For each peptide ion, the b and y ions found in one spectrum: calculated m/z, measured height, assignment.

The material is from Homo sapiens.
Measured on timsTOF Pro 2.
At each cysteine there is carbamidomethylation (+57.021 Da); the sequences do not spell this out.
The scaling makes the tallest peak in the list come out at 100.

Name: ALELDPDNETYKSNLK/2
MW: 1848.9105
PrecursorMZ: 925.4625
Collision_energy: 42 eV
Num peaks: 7
461.272 100 y4
542.282 99 b5
752.430 77 y6
868.405 75 b8
982.520 87 y8
1096.563 14 y9
1308.643 84 y11

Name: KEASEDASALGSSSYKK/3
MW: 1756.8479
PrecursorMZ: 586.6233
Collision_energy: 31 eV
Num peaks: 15
350.187 100 y6^2+
435.240 86 y8^2+
438.271 95 y3
501.741 92 b10^2+
514.275 77 y10^2+
660.284 57 b6
699.367 14 y6
715.344 86 y14^2+
731.321 26 b7
756.389 84 y7
815.384 60 y16^2+
818.353 68 b8
869.473 82 y8
889.390 55 b9
1002.474 23 b10

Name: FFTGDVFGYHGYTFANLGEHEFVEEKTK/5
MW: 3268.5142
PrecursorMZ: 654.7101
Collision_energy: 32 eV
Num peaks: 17
295.144 50 b2
396.192 21 b3
568.240 37 b5
573.793 20 y9^2+
634.341 38 y5
638.314 43 y10^2+
666.825 38 y11^2+
667.309 42 b6
723.367 100 y12^2+
733.409 51 y6
780.389 43 y13^2+
815.907 44 y14^2+
880.477 31 y7
889.441 35 y15^2+
1009.520 28 y8
1146.579 12 y9
1302.114 44 y22^2+

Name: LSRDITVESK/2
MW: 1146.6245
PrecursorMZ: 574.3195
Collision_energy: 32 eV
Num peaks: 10
234.145 4 y2
363.187 57 y3
462.256 32 y4
472.251 51 b4
585.336 24 b5
676.388 28 y6
686.383 39 b6
785.452 100 b7
914.494 75 b8
1001.526 28 b9

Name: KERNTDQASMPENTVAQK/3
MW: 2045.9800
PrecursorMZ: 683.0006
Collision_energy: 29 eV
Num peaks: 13
346.208 48 y3
443.735 100 y8^2+
515.749 69 b9^2+
581.269 91 b10^2+
660.367 49 y6
744.363 32 b6
789.410 59 y7
872.422 64 b7
886.463 75 y8
943.459 95 b8
1017.503 69 y9
1161.532 45 b10
1175.573 42 y11

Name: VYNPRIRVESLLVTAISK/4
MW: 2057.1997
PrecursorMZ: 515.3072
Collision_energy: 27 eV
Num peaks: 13
347.229 49 y3
418.266 33 y4
519.314 99 y5
564.320 34 b9^2+
607.836 42 b10^2+
618.382 40 y6
658.401 38 y12^2+
664.378 38 b11^2+
720.920 100 b12^2+
731.466 28 y7
770.454 43 b13^2+
820.978 38 b14^2+
856.496 36 b15^2+

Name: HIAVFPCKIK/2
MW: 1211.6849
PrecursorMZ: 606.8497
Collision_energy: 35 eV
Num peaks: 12
251.150 31 b2
421.256 70 b4
548.323 100 y4
568.324 47 b5
645.375 49 y5
665.377 83 b6
792.444 28 y6
825.408 70 b7
891.512 94 y7
953.503 39 b8
962.549 95 y8
1075.633 65 y9

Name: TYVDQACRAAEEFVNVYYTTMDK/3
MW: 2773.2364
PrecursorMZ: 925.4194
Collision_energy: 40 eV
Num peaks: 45
262.140 66 y2
265.118 56 b2
364.187 47 b3
393.180 27 y3
479.214 49 b4
494.228 55 y4
497.724 40 b8^2+
533.243 92 b9^2+
568.761 70 b10^2+
595.276 60 y5
607.272 36 b5
617.295 12 y10^2+
633.283 42 b11^2+
678.309 59 b6
690.829 68 y11^2+
697.804 100 b12^2+
755.350 69 y12^2+
758.339 41 y6
771.338 73 b13^2+
819.871 65 y13^2+
820.872 70 b14^2+
838.340 45 b7
877.894 70 b15^2+
921.402 83 y7
927.428 33 b16^2+
968.959 57 y16^2+
994.441 57 b8
1020.471 51 y8
1048.974 35 y17^2+
1065.478 28 b9
1084.493 55 y18^2+
1134.514 42 y9
1136.515 40 b10
1148.522 39 y19^2+
1191.539 38 b20^2+
1206.036 82 y20^2+
1233.582 45 y10
1255.570 28 y21^2+
1257.059 18 b21^2+
1265.558 28 b11
1380.650 7 y11
1394.600 34 b12
1509.693 46 y12
1541.669 37 b13
1640.737 11 b14

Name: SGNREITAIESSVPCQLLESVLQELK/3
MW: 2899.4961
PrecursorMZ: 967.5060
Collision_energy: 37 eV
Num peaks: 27
389.239 54 y3
471.754 70 b9^2+
517.298 59 y4
536.275 100 b10^2+
623.307 57 b12^2+
630.382 33 y5
672.841 51 b13^2+
729.451 54 y6
778.921 59 y13^2+
801.383 47 b15^2+
816.483 16 y7
829.416 46 b8
865.412 45 b16^2+
942.500 38 b9
945.525 31 y8
978.496 57 b18^2+
1043.018 49 b19^2+
1058.609 59 y9
1086.534 14 b20^2+
1136.068 83 b21^2+
1179.135 59 y21^2+
1192.610 72 b22^2+
1256.639 40 b23^2+
1299.752 47 y11
1344.675 100 b13
1377.703 50 b25^2+
1556.835 14 y13

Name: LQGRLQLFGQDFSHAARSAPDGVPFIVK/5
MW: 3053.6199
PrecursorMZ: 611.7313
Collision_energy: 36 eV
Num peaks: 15
242.150 81 b2
565.316 58 y11^2+
603.386 100 y5
696.415 60 b6
759.476 16 y7
782.933 71 y15^2+
809.499 66 b7
826.449 92 y16^2+
899.984 84 y17^2+
957.497 74 y18^2+
963.508 59 b17^2+
971.556 44 y9
1013.589 27 b9
1177.093 92 b22^2+
1378.735 7 y25^2+